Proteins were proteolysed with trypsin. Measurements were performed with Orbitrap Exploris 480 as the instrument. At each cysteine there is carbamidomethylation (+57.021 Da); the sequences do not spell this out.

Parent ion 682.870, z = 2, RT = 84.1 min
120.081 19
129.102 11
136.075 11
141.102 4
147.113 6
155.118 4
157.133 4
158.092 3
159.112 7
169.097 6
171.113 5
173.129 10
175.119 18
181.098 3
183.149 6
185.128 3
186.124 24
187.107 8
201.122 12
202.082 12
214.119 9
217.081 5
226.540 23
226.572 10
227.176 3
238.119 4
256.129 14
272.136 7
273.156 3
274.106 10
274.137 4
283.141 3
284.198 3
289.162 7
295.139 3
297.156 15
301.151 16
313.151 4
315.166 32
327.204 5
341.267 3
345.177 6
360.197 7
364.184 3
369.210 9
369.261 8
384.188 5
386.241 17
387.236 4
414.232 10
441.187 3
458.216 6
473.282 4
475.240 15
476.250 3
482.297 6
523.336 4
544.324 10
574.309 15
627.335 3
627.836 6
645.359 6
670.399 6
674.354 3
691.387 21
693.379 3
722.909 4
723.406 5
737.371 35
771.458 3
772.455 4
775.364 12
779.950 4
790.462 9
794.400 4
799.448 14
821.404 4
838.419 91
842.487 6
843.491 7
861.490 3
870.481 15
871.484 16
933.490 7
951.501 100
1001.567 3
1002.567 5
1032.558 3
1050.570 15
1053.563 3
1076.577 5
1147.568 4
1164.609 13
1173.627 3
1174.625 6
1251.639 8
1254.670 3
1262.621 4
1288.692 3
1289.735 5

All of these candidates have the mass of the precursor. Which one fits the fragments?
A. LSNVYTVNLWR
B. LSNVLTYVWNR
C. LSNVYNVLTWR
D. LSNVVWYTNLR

Choose B, LSNVLTYVWNR. The b and y ion matches total 9 for A, 15 for B, 9 for C and 9 for D.

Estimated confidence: 99%
Peak annotations:
- imm Y, 136.075
- y_1-NH3, 158.092
- a_2, 173.129
- y_1, 175.119
- int. NV-CO, 186.124
- b_2, 201.122
- int. SN, 202.082
- int. NV, 214.119
- y_2-NH3, 272.136
- int. SNV-H2O, 283.141
- y_2, 289.162
- b_3-H2O, 297.156
- int. SNV, 301.151
- b_3, 315.166
- int. NVL, 327.204
- int. TYV, 364.184
- a_4, 386.241
- b_4, 414.232
- y_3-NH3, 458.216
- y_3, 475.240
- y_7^2, 476.250
- y_4, 574.309
- prec-NH3^2, 674.354
- y_5, 737.371
- y_6, 838.419
- y_7-H2O, 933.490
- y_7, 951.501
- y_8-H2O, 1032.558
- y_8, 1050.570
- b_9, 1076.577
- y_9, 1164.609
- y_10, 1251.639
Probably mixed in: RLVPGFEAPTNAVFALANR (3+), giving y_3 360.197, b_3 369.261, y_4 473.282, b_5 523.336, b_6 670.399, y_6 691.387, b_7 799.448, y_8 861.490, b_8 870.481, y_11 1173.627